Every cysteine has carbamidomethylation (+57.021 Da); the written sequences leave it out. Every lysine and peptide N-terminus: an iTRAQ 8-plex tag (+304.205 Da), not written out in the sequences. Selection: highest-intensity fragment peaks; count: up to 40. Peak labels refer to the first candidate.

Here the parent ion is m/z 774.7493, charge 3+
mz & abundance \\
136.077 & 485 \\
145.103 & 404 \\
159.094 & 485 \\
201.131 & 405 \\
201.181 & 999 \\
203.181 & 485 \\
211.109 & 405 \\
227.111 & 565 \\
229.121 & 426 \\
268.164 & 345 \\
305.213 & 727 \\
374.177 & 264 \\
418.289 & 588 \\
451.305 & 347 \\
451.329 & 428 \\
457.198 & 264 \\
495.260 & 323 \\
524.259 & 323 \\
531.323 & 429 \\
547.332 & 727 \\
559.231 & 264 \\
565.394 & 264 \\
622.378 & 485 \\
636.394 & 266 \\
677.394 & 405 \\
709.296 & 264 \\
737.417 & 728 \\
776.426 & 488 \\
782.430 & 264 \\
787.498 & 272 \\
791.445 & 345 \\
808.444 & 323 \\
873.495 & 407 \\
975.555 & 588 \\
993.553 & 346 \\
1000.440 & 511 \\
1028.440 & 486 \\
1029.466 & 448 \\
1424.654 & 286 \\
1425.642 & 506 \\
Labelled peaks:
  737.417 y4
  808.444 y5
  418.289 b1
  547.332 b2
  791.445 b4
  993.553 b6
  975.555 b6-H2O
  305.213 intact tag
Putative IDs:
1) IEPFTTFFLNANDGK: 85%
2) something else: 15%
Formula: C94[13C]14H164N24[15N]2O30 | Theoretical neutral mass: 2321.2517 Da | Share of listed intensity explained: 25% | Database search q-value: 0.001 | From protein: Neurobeachin (NBEA, A0ABI7Z5N9) | Protein positions: 2394-2408 | Taxon: Felis catus | Order not fixed by the main ion series: P3-F4, F7-N10, N12-K15

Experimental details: Biological source: Felis catus. Experimental condition: time: 7 days post-infection. Protein cleavage by trypsin. Mass spectrometer used: TripleTOF 5600.